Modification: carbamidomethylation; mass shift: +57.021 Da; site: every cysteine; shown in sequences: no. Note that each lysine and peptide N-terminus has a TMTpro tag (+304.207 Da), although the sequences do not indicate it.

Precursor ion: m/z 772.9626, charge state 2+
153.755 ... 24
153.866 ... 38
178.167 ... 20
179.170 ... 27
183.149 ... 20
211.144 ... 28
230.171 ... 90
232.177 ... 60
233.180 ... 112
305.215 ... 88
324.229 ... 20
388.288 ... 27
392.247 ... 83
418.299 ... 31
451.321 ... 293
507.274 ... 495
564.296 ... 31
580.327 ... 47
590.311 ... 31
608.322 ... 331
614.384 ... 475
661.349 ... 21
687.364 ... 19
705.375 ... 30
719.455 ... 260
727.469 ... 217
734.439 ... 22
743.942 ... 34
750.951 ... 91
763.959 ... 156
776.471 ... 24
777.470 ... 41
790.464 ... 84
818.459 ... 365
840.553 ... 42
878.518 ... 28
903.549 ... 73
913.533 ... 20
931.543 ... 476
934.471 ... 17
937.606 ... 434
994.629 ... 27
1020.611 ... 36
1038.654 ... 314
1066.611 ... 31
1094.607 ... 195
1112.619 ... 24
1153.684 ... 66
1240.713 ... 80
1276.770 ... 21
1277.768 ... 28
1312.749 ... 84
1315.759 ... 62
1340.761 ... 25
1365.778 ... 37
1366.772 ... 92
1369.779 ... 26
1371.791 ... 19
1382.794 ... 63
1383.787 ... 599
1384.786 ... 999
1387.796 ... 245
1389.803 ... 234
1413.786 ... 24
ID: SDTPLIYK, confident
Modifications: only the fixed ones
Calculated monoisotopic mass: 1543.9107 Da
Bonds covered: 7 of 7
Species: Mus musculus
Order taken from the database: none
Explained peaks: 451.321 (y1), 614.384 (y2), 727.469 (y3), 840.553 (y4), 937.606 (y5), 1038.654 (y6), 1153.684 (y7), 392.247 (b1), 507.274 (b2), 608.322 (b3), 705.375 (b4), 818.459 (b5), 931.543 (b6), 1094.607 (b7), 590.311 (b3-H2O), 687.364 (b4-H2O), 913.533 (b6-H2O), 580.327 (a3), 790.464 (a5), 903.549 (a6), 1066.611 (a7), 763.959 (precursor-H2O++), 183.149 (internal PL-CO), 211.144 (internal PL), 324.229 (internal PLI), 305.215 (intact tag)

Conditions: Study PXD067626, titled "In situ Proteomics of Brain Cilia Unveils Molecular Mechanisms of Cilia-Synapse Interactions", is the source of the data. Derived from Mus musculus. Experimental condition: extract: streptavidin-enriched biotinylated proteins; fraction: fraction 7. Peptides were generated by digestion with trypsin. The peptide ions were fragmented by HCD.